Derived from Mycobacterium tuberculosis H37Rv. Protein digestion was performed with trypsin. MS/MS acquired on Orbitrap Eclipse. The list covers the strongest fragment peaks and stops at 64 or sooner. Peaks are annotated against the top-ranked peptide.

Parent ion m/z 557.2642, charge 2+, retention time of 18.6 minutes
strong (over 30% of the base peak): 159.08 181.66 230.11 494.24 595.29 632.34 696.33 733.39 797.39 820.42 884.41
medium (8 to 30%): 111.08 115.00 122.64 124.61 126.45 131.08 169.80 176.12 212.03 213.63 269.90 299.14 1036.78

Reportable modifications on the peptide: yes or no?
Yes, modified as follows: oxidation on M10.

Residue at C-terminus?
That is arginine (R).

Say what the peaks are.
mz,ion
159.08,b2
733.39,y7-CH4SO
230.11,b3
884.41,y8
696.33,y6
820.42,y8-CH4SO
632.34,y6-CH4SO
595.29,y5
797.39,y7
494.24,y4
299.14,b4-H2O
131.08,a2

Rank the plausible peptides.
1. TGASTTTATM(ox)R (confident)

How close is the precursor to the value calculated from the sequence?
The m/z calculates to 557.2639, so the error is +0.6 ppm.